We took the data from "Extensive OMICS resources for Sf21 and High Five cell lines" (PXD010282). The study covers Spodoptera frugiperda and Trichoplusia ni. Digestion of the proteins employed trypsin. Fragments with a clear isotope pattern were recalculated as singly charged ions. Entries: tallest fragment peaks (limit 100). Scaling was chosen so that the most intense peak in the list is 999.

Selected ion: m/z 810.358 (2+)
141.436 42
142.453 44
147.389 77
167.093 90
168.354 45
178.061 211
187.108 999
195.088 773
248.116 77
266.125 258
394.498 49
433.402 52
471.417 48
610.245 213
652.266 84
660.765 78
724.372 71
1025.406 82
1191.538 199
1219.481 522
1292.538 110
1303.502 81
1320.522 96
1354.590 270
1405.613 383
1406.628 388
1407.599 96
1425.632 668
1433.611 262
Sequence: GHAYTQYNFDTLPA + a sodium ion in place of a proton (+21.982 Da) (site open)
Confidence in the match: 0.40
Runners-up: anything else (prob. 0.60)
Measured neutral mass: 1618.701 Da
What each peak is: a2 (167.09), y2 (187.11), b2 (195.09), b3-H2O (248.12), b3 (266.13), b10²⁺ (610.25), b11²⁺ (660.77), y10 (1191.54), b10 (1219.48), a11 (1292.54), b11-NH3 (1303.50), b11 (1320.52), y11 (1354.59), a12 (1405.61), a12+i (1406.63), y12 (1425.63), b12 (1433.61)